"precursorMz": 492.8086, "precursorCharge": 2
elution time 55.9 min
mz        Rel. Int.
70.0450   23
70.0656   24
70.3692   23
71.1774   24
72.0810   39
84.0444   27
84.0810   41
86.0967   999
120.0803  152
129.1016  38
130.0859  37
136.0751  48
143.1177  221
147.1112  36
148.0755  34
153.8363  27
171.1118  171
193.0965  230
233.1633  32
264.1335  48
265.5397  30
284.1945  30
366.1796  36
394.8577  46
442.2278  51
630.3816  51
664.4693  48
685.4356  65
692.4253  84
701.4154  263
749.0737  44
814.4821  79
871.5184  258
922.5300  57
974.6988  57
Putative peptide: LGLAQELLK
Estimated confidence: secure
Elemental formula: C45H81N11O13 | Calculated monoisotopic mass: 983.6015 Da | Intensity explained: 64% | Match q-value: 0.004
Interpreted peaks:
84.04: Imm-E-H2O
84.08: Imm-K-NH3
86.10: Imm-L/I
129.10: y1-H2O
130.09: y1-NH3
143.12: a2
147.11: y1
171.11: b2
284.19: b3
442.23: int(LAQE)
630.38: y5
701.42: y6
871.52: y8

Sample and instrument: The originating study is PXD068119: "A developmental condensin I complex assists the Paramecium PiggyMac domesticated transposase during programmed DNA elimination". Organism: Paramecium tetraurelia. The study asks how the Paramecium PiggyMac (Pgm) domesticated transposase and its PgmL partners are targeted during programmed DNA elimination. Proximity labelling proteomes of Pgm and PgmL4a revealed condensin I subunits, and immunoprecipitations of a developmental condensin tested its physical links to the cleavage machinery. Protein cleavage by trypsin. Mass spectrometer used: timsTOF Pro 2.